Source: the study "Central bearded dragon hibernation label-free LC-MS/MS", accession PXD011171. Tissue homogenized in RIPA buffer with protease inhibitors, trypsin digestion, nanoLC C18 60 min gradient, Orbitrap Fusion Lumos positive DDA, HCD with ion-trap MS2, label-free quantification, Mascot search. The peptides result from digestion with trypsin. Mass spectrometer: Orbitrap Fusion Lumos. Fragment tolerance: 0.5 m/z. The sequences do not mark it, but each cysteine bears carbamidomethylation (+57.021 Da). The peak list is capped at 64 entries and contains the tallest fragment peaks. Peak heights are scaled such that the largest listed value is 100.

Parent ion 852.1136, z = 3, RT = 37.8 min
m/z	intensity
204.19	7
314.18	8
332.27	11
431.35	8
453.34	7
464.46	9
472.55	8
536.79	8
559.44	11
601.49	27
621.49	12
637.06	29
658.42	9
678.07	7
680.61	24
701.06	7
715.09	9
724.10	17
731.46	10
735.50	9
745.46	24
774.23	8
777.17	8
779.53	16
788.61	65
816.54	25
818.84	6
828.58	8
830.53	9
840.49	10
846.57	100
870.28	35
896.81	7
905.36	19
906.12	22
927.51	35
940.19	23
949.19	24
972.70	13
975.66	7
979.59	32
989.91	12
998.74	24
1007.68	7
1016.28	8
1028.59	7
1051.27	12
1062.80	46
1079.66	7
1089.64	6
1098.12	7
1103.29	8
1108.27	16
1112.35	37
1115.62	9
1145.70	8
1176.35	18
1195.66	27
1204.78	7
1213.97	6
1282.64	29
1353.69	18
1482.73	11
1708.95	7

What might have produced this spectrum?
APKRPAPKPEEASSEYASVQVQGK [99%]

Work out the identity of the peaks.
b8: 846.57
b15²⁺: 788.61
b20²⁺: 1062.80
b21²⁺: 1112.35
b16²⁺: 870.28
y9: 979.59
b12²⁺: 637.06
y12: 1282.64
y11: 1195.66
b11²⁺: 601.49
y8: 816.54
b13²⁺: 680.61
b19²⁺: 998.74
y7: 745.46
b18²⁺: 949.19
b18-H2O²⁺: 940.19
b17²⁺: 905.36
b22²⁺: 1176.35
y13: 1353.69
b14²⁺: 724.10
b15-H2O²⁺: 779.53
b6: 621.49
y14: 1482.73
y5: 559.44
y3: 332.27
y6: 658.42
b14-H2O²⁺: 715.09
y4: 431.35
b9²⁺: 472.55
y3-H2O: 314.18
b10²⁺: 536.79
b8-H2O: 828.58
b21-H2O²⁺: 1103.29
y16: 1708.95
b23²⁺: 1204.78
b4: 453.34
y2: 204.19